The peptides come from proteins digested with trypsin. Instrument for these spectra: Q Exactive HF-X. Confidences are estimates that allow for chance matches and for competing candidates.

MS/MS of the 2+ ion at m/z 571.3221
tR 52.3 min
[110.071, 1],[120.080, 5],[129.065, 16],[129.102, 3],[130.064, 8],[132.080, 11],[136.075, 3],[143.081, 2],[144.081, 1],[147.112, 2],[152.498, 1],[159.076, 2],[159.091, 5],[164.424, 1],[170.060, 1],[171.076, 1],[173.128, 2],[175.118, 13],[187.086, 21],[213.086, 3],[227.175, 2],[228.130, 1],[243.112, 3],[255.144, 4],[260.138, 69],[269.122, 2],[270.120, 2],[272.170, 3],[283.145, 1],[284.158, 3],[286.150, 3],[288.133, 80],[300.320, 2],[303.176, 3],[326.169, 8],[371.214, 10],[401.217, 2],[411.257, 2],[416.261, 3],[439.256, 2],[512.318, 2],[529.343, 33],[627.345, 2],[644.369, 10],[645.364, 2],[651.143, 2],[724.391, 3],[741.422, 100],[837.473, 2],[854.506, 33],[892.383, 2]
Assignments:
y1 +R	175.118
y2 +Q	303.176
y3 +L	416.261
y4 +L	529.343
y5 +D	644.369
y6 +P	741.422
y6^2	371.214
y7 +L	854.506
b2 +TW	288.133
b3 +L	401.217
y2-NH3	286.150
y4-NH3	512.318
y5-NH3	627.345
y6-NH3	724.391
y7-NH3	837.473
b2-H2O	270.120
a2	260.138
internal-PD	213.086
internal-LL	227.175
internal-LPD	326.169
internal-LPDL	439.256
imm(W)	159.091
Rank 1: TWLPDLLQR [0.99]
Precursor error: +0.4 ppm | Explained intensity: 79% | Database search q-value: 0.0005 | Precursor neutral mass: 1140.630 Da | Order not shown by the fragments: T1-W2